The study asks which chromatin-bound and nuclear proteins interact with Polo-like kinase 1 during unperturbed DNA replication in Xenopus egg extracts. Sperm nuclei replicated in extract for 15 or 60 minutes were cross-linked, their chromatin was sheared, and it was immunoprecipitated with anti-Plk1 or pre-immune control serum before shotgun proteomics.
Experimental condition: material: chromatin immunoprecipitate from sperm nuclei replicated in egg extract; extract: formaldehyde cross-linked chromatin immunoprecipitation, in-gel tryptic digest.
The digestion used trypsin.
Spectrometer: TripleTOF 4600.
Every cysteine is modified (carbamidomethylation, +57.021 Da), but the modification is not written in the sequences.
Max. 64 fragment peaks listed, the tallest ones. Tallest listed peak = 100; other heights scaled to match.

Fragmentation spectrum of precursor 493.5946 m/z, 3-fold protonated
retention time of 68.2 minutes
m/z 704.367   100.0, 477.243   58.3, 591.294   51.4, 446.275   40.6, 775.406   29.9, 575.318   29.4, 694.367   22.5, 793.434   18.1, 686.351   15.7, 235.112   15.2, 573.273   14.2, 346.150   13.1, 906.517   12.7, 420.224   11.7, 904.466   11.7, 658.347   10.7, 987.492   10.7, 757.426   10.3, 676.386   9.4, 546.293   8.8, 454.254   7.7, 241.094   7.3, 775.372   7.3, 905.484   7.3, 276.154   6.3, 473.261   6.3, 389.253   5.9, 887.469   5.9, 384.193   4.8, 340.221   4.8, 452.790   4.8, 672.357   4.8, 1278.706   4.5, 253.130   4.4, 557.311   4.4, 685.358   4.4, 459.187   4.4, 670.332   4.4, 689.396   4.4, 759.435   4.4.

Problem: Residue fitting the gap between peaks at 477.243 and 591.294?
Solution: Spacing 114.051 -> asparagine (N), residue mass 114.043.

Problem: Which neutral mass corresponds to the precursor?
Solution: (m/z − 1.00728) × 3 = 1477.762 Da.

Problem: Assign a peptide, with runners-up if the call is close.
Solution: HPELNIAEEGITR (0.99)

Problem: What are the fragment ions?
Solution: 346.150 [b3-18] | 389.253 [y3] | 446.275 [y4] | 477.243 [b4] | 557.311 [y5-18] | 573.273 [b5-18] | 575.318 [y5] | 591.294 [b5] | 676.386 [a6] | 686.351 [b6-18] | 704.367 [b6] | 775.406 [b7] | 904.466 [b8]

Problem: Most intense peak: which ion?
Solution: The ion b6 gives the peak at m/z 704.367; it corresponds to the first 6 residues (HPELNI), charge 1+.

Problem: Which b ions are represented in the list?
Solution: b4, b5, b6, b7 and b8.